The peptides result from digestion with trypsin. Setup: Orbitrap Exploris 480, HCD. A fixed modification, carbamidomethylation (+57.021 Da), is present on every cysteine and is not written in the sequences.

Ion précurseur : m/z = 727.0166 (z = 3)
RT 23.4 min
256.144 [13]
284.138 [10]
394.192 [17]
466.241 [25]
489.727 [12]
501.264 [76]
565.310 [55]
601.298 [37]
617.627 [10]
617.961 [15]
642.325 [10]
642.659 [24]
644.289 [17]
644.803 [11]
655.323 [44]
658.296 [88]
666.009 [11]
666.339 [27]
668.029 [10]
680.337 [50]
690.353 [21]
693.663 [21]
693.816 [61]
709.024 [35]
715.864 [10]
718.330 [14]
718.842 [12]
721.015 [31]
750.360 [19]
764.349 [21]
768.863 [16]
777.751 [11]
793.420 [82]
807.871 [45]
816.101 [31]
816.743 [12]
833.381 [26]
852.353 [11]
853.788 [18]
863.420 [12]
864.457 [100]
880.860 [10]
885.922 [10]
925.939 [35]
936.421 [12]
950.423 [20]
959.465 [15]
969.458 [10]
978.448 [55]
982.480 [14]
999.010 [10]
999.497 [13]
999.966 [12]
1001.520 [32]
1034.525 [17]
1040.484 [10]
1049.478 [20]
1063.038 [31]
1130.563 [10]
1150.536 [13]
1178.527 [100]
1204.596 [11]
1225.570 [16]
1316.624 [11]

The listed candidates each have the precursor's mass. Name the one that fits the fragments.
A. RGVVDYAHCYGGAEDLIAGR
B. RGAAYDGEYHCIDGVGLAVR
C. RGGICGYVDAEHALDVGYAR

The answer is C, RGGICGYVDAEHALDVGYAR.

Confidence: 0.99
Peak assignments:
y4	466.241
y5	565.310
y6	680.337
y7	793.420
y8	864.457
y9	1001.520
y9²⁺	501.264
y10	1130.563
y12	1316.624
b7	764.349
b8	863.420
b9	978.448
b9²⁺	489.727
b10	1049.478
b11	1178.527
b12²⁺	658.296
b13²⁺	693.816
b14²⁺	750.360
b15²⁺	807.871
b17²⁺	885.922
a11	1150.536
precursor-H2O³⁺	721.015